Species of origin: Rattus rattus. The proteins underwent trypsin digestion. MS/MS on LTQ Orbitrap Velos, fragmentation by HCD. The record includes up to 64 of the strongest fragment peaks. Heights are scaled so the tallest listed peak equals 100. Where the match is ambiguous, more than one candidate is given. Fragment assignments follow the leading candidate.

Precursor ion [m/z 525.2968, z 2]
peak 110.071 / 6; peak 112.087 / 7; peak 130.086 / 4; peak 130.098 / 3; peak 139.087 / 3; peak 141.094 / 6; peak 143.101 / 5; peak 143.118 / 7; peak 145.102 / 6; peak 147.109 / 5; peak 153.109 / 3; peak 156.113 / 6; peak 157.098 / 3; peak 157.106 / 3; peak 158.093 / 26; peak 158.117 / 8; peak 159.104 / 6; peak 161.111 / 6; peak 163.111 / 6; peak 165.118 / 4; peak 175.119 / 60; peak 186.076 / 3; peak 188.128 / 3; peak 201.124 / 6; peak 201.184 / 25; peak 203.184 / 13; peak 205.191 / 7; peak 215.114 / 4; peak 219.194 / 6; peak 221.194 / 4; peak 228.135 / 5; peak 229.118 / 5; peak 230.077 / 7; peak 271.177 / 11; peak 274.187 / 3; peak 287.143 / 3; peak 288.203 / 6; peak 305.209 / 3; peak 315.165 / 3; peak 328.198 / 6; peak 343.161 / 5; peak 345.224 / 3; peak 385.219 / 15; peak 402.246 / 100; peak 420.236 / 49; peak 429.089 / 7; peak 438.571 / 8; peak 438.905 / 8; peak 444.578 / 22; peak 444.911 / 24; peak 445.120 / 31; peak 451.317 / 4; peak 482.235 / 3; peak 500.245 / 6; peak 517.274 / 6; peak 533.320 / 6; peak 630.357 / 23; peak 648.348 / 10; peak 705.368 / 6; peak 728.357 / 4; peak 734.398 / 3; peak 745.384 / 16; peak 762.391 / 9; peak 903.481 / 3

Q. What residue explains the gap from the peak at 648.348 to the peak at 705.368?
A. Delta = 57.020; match: glycine (G) (residue mass 57.021).

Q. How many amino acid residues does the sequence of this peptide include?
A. The peptide has 7 residues.

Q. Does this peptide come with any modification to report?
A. The answer is yes: an iTRAQ 8-plex tag on the N-terminus and deamidation on N3.

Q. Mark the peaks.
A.
mz,ion
175.119,y1 +R
288.203,y2 +L
345.224,y3 +G
402.246,y4 +G
517.274,y5 +N(+0.98)
630.357,y6 +L
420.236,b1 +(+304.21)-D
533.320,b2 +L
648.348,b3 +N(+0.98)
705.368,b4 +G
762.391,b5 +G
157.106,y1-H2O
158.093,y1-NH3
271.177,y2-NH3
328.198,y3-NH3
385.219,y4-NH3
500.245,y5-NH3
734.398,a5
201.124,int LN(+0.98)-CO
228.135,int GGL
229.118,int LN(+0.98)
230.077,int N(+0.98)GG
343.161,int LN(+0.98)GG
112.087,imm(R-NH3)
305.209,intact tag

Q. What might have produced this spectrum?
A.
1. (+304.21)-DLN(+0.98)GGLR	secure

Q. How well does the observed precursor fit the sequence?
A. m/z calculated: 525.2983. Resulting error: -2.8 ppm.